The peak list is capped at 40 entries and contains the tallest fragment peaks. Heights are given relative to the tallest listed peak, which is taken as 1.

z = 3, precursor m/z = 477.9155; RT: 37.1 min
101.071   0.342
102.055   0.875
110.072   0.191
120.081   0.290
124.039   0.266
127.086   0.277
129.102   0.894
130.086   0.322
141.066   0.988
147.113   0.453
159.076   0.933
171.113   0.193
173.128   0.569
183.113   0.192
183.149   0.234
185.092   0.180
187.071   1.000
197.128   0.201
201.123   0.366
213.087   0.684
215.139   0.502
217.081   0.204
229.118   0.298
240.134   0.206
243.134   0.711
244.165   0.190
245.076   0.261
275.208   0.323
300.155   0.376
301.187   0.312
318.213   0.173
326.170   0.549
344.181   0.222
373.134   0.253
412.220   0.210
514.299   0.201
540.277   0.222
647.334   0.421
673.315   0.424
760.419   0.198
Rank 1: unidentified

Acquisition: The enzyme used for digestion was trypsin. Fragmentation: HCD.